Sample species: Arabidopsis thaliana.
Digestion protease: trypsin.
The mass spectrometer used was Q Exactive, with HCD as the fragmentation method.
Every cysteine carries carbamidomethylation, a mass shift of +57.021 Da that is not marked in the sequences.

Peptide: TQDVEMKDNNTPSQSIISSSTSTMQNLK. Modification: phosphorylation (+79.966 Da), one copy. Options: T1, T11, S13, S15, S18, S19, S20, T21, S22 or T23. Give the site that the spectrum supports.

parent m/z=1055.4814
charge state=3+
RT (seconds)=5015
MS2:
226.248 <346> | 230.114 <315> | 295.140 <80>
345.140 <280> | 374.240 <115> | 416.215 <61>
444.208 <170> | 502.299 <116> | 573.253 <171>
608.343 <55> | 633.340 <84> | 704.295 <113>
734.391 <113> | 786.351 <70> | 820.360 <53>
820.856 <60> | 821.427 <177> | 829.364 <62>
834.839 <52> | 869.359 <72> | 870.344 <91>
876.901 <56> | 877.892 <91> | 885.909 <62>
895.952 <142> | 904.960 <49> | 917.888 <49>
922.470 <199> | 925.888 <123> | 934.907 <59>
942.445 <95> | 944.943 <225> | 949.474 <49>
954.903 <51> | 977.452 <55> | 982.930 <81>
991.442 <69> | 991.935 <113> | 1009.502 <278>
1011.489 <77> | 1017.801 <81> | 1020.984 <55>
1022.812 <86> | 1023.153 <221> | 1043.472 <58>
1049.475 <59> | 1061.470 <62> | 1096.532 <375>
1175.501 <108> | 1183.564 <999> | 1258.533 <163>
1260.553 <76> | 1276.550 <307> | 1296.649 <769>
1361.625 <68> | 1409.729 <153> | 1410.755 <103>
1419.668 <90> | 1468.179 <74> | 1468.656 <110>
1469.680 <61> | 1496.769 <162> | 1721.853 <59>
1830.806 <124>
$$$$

The position is S13, as in TQDVEMKDNNTPS[+79.9663]QSIISSSTSTMQNLK. There is a fit between y17^2 at 944.943 and b11 at 1276.550 and S13, and none between y17^2 at 944.943 and b11 at 1276.550 and T11. Fits S13, not S15: b14^2 at 834.839 and y14 at 1496.769. The evidence from y11 at 1183.564, y12 at 1296.649 and y14 at 1496.769 fits S13 and not S18.

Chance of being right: 98%
Fragment annotation:
m/z 374.240: y3
m/z 502.299: y4
m/z 633.340: y5
m/z 734.391: y6
m/z 821.427: y7
m/z 922.470: y8
m/z 1009.502: y9
m/z 1096.532: y10
m/z 1183.564: y11
m/z 1296.649: y12
m/z 1409.729: y13
m/z 1496.769: y14
m/z 944.943: y17^2
m/z 230.114: b2
m/z 345.140: b3
m/z 444.208: b4
m/z 573.253: b5
m/z 704.295: b6
m/z 1061.470: b9
m/z 1175.501: b10
m/z 1276.550: b11
m/z 834.839: b14^2
m/z 991.442: b17^2
m/z 895.952: y17-H3PO4^2
m/z 1043.472: y19-H2O^2
m/z 1258.533: b11-H2O
m/z 829.364: b15-H3PO4^2
m/z 885.909: b16-H3PO4^2
m/z 925.888: b16-H2O^2
m/z 942.445: b17-H3PO4^2
m/z 982.930: b17-NH3^2
m/z 416.215: a4
m/z 1022.812: parent-H3PO4^3
m/z 1049.475: parent-H2O^3
m/z 991.935: b17^2+i
m/z 1023.153: parent-H3PO4^3+i